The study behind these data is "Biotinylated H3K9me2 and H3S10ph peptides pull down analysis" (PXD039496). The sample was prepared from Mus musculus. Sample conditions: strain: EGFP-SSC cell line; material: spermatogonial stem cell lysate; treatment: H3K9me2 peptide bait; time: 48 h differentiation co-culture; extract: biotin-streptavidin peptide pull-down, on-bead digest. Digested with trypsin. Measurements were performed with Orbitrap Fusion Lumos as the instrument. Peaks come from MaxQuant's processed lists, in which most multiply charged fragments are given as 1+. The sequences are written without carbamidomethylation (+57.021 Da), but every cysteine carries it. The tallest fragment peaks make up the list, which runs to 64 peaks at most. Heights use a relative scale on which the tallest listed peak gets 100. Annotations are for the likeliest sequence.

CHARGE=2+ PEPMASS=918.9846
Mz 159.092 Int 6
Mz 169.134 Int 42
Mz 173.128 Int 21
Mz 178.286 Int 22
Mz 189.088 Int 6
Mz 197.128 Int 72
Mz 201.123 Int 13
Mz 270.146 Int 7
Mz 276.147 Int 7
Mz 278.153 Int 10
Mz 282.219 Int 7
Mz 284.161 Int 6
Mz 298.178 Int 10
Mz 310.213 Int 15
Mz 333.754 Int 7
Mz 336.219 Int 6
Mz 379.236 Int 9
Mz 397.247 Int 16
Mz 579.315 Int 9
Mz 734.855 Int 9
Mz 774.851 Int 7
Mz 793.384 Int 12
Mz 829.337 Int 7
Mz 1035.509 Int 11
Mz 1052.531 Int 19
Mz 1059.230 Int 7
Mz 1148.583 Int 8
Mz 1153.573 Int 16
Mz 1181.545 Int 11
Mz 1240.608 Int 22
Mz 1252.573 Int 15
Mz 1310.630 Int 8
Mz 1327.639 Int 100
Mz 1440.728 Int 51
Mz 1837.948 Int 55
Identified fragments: 278.153 [y2+ +MK]; 579.315 [y5+ +STL]; 1052.531 [y10+]; 1153.573 [y11+ +T]; 1240.608 [y12+ +S]; 1327.639 [y13+ +S]; 1440.728 [y14+ +I]; 201.123 [b2+ +SI]; 298.178 [b3+ +P]; 397.247 [b4+ +V]; 1035.509 [y10-NH3+]; 1310.630 [y13-NH3+]; 379.236 [b4-H2O+]; 173.128 [a2+]; 169.134 [int. PV-CO]; 189.088 [int. ST]; 197.128 [int. PV]; 310.213 [int. IPV]
Putative peptide: SIPVISSTSSAS[+27.9949]LSTLMK - 0.30; alternatively SIPVISSTS[+27.9949]SASLSTLMK - 0.30; alternatively SIPVISSTSS[+27.9949]ASLSTLMK - 0.30
The peaks do not settle the modification site.
Protein's organism: Mus musculus
Neutral mass: 1835.955 Da